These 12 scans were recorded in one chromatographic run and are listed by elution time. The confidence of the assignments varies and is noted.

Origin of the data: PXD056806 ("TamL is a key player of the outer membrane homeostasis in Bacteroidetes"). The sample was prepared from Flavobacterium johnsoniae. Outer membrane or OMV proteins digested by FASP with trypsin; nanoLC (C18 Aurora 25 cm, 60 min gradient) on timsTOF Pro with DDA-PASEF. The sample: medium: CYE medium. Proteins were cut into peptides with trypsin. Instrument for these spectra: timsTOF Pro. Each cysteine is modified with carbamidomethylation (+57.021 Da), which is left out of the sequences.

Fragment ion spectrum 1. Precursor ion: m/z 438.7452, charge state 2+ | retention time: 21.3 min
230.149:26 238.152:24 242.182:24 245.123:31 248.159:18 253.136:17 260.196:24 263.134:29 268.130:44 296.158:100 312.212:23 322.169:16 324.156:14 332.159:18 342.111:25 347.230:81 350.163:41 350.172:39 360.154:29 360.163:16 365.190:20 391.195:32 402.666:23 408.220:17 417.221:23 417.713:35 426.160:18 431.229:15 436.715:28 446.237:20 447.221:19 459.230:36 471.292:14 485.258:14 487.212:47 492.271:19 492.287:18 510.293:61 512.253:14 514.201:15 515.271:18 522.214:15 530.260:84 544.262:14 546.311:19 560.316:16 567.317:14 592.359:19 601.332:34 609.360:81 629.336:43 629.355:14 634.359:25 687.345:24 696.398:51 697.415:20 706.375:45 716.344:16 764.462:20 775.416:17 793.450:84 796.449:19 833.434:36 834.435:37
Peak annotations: no assignments
Ranking: no reliable match

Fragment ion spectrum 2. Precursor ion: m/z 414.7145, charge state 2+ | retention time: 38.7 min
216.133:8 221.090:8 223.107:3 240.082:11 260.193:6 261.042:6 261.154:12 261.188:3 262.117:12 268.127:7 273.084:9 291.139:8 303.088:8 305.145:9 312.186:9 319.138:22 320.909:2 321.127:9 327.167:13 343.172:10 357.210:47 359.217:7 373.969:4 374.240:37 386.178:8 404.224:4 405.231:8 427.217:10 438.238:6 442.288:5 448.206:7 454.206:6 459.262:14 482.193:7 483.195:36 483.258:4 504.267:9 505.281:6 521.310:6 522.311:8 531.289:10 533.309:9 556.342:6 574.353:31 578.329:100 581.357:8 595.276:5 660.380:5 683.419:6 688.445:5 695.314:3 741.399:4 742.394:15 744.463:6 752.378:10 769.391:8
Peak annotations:
ion	m/z
y2 +IK	260.193
y3 +N	374.240
y4 +F	521.310
y4^2	261.154
y5 +G	578.329
y6 +Y	741.399
y3-NH3	357.210
a2	223.107
int. GFN	319.138
Ranking:
  SYGFNIK (confidence 75%)

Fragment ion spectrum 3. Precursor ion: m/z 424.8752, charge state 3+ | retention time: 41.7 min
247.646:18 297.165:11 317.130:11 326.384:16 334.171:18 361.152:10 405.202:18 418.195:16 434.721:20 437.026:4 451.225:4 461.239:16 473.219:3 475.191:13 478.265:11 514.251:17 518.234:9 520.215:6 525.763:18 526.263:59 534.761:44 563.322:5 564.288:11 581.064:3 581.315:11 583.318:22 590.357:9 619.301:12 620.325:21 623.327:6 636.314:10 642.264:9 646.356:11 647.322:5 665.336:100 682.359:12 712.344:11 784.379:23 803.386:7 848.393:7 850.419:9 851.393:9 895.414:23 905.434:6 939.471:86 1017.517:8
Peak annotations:
ion	m/z
y3^2 +YRR	247.646
y4 +S	581.315
y5 +T	682.359
y6^2 +W	434.721
y7 +A	939.471
y8^2 +E	534.761
y4-NH3	564.288
y5-NH3	665.336
y6-H2O	850.419
y7-H2O^2	461.239
y8-H2O^2	525.763
Ranking:
  GFEAWTSYRR (confidence 99%)

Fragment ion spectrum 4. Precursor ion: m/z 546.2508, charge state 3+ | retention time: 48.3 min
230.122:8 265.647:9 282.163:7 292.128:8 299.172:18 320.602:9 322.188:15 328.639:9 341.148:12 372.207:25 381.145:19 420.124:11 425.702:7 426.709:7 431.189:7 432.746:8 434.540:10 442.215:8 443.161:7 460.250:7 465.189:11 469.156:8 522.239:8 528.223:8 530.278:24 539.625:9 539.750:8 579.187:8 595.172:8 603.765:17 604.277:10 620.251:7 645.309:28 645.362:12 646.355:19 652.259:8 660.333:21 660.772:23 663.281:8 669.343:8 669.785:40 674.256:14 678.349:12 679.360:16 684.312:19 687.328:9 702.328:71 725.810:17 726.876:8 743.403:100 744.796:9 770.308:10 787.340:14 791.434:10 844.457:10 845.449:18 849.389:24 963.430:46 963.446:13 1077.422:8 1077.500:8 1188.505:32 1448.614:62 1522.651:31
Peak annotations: no assignments
Ranking: no confident match
Seems to contain ions of: IGQMENNFGDAHFR [z=3] - b3 299.172, y2 322.188, y5 645.309, y6 702.328, b7 787.340, y8 963.446, y13 1522.651

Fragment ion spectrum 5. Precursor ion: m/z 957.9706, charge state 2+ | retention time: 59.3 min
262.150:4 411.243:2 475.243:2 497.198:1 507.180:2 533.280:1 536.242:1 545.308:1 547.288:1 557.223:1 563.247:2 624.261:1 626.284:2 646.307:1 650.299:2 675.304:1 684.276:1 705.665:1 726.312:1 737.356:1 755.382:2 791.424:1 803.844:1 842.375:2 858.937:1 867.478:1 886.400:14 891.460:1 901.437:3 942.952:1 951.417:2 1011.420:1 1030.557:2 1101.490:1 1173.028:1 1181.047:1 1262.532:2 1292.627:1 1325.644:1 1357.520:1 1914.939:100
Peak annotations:
ion	m/z
y2 +SR	262.150
y7	675.304
y9 +PN	886.400
b7	901.437
b6-NH3	737.356
p	1914.939
Ranking:
  LNISYYFKPNSGPGDSR (confidence 90%)

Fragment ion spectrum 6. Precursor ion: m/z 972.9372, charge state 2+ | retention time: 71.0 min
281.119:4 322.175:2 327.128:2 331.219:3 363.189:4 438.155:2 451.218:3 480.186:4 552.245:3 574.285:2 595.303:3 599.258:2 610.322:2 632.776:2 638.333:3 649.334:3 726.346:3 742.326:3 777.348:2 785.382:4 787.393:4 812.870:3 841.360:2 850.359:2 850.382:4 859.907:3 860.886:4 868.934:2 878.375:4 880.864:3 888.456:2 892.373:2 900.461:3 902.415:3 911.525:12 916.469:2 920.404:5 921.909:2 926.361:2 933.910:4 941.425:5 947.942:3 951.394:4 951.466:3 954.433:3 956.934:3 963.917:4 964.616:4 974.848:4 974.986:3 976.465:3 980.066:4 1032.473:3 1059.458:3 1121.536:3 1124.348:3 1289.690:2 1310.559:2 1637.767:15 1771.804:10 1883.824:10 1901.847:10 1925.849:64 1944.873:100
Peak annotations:
ion	m/z
y5	595.303
y14	1637.767
b5	552.245
b9	1059.458
p	1944.873
Ranking:
  GSYPFICSFPGHVAM(ox)MK (confidence 50%)
  GSYPFICSFPGHVAMM(ox)K (confidence 35%)
Localization is not certain.

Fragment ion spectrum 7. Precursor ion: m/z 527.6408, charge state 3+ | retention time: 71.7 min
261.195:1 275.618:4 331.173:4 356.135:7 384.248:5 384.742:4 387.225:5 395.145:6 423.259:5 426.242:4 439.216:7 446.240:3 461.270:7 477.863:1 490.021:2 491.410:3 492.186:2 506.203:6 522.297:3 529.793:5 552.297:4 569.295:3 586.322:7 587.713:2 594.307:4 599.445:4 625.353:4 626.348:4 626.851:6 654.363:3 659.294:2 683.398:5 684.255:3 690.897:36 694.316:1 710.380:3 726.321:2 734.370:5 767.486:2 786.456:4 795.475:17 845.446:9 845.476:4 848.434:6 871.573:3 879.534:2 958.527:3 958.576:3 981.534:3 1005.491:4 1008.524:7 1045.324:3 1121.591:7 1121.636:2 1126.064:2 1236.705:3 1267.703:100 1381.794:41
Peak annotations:
ion	m/z
y3 +YLK	423.259
y4 +Y	586.322
y10	1267.703
y11^2 +I	690.897
b7	795.475
y4-NH3	569.295
y10-H2O^2	625.353
Ranking:
  SIIPLRDSLYYLK (confidence 90%)

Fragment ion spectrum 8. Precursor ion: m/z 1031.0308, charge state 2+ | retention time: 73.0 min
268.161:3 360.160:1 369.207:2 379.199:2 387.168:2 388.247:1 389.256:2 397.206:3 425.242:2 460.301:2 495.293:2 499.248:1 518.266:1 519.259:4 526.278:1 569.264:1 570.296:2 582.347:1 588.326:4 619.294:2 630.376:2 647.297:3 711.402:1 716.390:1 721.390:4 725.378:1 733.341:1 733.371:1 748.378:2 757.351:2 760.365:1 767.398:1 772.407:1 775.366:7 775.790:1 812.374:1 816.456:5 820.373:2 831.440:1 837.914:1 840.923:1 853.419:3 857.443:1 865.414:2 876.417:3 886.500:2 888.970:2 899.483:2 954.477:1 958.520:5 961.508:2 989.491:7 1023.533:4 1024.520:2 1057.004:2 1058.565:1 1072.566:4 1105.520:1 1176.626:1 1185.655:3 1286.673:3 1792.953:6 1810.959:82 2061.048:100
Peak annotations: no assignments
Ranking: no reliable match

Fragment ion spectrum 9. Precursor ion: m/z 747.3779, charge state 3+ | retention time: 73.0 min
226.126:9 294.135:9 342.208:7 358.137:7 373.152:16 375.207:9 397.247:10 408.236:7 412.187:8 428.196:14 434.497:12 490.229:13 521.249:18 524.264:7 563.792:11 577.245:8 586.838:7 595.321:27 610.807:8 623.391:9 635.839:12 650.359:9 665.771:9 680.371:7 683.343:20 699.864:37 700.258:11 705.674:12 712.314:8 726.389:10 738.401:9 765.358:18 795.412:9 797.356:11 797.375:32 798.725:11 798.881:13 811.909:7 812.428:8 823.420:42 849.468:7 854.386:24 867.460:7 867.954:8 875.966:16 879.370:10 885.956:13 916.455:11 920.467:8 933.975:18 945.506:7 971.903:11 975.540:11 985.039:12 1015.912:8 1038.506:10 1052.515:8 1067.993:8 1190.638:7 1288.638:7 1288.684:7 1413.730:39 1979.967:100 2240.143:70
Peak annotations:
ion	m/z
y7	797.375
y8 +G	854.386
y14^2	738.401
y16^2 +QF	875.966
y18 +ND	1979.967
b3 +FLN	375.207
b4 +D	490.229
b6 +QF	765.358
b11-NH3^2	635.839
b19-H2O^2	1038.506
p	2240.143
int. NDQ	358.137
int. PLSV	397.247
Ranking:
  FLNDQFPKPLSVGPM(ox)AGFMK (confidence 55%)
  FLNDQFPKPLSVGPMAGFM(ox)K (confidence 35%)
Localization is not certain.

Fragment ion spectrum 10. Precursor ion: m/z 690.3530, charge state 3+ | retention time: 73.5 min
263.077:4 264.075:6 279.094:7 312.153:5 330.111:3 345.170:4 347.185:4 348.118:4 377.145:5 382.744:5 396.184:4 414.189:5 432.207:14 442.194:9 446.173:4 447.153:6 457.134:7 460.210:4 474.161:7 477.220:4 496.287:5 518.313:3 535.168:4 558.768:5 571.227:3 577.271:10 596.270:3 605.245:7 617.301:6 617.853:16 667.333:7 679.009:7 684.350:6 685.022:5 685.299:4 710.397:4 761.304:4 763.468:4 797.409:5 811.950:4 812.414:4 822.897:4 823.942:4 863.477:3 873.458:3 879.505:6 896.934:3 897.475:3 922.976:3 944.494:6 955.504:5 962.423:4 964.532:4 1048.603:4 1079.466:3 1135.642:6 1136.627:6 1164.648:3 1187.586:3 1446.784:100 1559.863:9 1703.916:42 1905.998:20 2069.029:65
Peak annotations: no assignments
Ranking: unidentified

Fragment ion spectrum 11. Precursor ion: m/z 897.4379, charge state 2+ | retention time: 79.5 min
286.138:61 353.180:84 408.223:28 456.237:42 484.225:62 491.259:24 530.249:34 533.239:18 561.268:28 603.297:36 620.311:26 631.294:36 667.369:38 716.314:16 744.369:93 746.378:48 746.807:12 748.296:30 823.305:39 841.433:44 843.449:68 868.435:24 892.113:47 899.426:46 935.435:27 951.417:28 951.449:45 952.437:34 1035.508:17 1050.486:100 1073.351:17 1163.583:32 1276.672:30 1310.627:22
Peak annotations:
ion	m/z
y9	951.417
y10 +V	1050.486
y11 +L	1163.583
y12 +F	1310.627
b4	353.180
b5 +M	484.225
b6 +F	631.294
b7 +L	744.369
b8 +V	843.449
y5-NH3	533.239
a6	603.297
Ranking:
  (pyro)-QALGMFLVGTDQM(ox)QAGK (confidence 90%)

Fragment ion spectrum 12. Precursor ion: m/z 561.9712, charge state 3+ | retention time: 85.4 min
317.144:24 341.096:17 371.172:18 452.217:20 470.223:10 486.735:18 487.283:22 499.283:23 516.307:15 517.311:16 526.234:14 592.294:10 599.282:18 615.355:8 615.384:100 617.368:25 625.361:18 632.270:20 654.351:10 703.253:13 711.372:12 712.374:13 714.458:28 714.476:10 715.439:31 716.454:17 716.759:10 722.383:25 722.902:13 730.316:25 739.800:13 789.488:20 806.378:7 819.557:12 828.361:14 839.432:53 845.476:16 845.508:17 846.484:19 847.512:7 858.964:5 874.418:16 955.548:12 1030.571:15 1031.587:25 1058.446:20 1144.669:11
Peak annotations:
ion	m/z
y5	615.384
y6 +V	714.458
y7 +M	845.508
y8^2 +Q	487.283
y9 +G	1030.571
b6	654.351
b7 +G	711.372
b8 +Q	839.432
y4-NH3	499.283
y8-H2O	955.548
Ranking:
  IQPSDIGQMVVDLLR (confidence 90%)